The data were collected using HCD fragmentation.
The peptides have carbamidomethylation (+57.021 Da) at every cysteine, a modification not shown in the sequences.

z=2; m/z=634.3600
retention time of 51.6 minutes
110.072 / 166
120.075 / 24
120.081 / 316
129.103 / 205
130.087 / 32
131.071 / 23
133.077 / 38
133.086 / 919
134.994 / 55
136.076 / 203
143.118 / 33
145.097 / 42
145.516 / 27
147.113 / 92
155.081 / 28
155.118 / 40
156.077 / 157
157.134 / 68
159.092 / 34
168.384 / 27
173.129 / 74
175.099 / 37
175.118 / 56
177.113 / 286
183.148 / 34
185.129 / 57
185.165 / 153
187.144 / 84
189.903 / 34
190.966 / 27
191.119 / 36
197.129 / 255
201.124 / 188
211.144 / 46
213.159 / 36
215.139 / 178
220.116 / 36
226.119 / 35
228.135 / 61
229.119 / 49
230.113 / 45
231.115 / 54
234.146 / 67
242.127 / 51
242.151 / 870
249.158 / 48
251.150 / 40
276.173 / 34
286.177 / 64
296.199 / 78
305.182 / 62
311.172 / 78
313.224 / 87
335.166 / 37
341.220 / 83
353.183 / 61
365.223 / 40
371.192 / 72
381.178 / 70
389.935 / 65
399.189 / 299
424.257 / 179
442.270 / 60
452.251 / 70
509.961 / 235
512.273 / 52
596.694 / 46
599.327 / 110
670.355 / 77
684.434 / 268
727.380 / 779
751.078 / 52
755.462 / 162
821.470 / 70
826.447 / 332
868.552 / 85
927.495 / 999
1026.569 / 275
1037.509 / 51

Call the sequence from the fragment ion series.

The precursor, m/z 634.3600 with charge state 2+, has neutral mass 1266.705 Da.

Starting from water plus a proton (19.018), the y series reads from the C-terminus:
y1 147.113: +128.095 = K
y2 234.146: +87.033 = S
y3 305.182: +71.036 = A
y4 452.251: +147.069 = F
y5 599.327: +147.076 = F
y6 670.355: +71.028 = A
y7 727.380: +57.025 = G
y8 826.447: +99.067 = V
y9 927.495: +101.048 = T
y10 1026.569: +99.074 = V
Subtracting the last y ion from MH+: 241.14 = a gap (could be L/I + Q, in either order)

The b series is read from the N-terminus and starts from a proton (1.007):
b(n) 242.151: +241.144 = a gap (could be L/I + Q, in either order)
b(n) 341.220: +99.069 = V
b(n) 442.270: +101.050 = T

These singly charged ions give only part of the sequence: {241.144}VTVGAFFASK.

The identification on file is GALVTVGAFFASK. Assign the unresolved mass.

The gap of 241.144 is GAL, calculated 241.143.
The whole peptide comes to 1266.697 Da, against 1266.705 measured.

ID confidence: 0.99
Ions assigned: 147.113 = y1 +K, 234.146 = y2 +S, 305.182 = y3 +A, 452.251 = y4 +F, 599.327 = y5 +F, 670.355 = y6 +A, 727.380 = y7 +G, 826.447 = y8 +V, 927.495 = y9 +T, 1026.569 = y10 +V, 242.151 = b3 +GAL, 341.220 = b4 +V, 442.270 = b5 +T, 129.103 = y1-H2O, 130.087 = y1-NH3, 424.257 = b5-H2O, 313.224 = a4, 157.134 = internal-AL-CO, 173.129 = internal-VT-CO, 185.129 = internal-AL, 185.165 = internal-LV-CO, 201.124 = internal-VT, 213.159 = internal-LV, 228.135 = internal-VGA, 120.081 = immonium F